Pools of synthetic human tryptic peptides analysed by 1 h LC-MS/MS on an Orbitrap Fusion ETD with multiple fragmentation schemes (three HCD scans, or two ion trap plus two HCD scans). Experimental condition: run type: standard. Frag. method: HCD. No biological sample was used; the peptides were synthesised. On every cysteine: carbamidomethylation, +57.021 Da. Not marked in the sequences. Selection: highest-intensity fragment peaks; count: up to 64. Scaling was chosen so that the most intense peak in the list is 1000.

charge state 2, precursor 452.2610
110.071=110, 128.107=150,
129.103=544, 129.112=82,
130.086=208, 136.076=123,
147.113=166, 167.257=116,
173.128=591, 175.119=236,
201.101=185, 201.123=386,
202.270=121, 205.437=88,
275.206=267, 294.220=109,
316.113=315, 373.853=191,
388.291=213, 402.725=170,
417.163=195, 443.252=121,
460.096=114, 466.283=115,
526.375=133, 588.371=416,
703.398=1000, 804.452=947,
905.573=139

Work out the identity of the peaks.
147.11 = y(1) +K | 275.21 = y(2) +K | 388.29 = y(3) +I | 588.37 = y(5) +AE | 703.40 = y(6) +D | 804.45 = y(7) +T | 402.73 = y(7)++ | 201.12 = b(2) +VT | 129.10 = y(1)-H2O | 130.09 = y(1)-NH3 | 173.13 = a(2) | 443.25 = prec-H2O++ | 316.11 = DAE internal | 417.16 = TDAE internal

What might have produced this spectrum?
1) VTDAEIKK	near certain

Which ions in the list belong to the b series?
b2.

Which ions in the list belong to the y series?
y1, y2, y3, y5, y6 and y7.

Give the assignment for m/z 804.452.
For m/z 804.452, the assignment is y(7): the last 7 residues (TDAEIKK), charge 1+.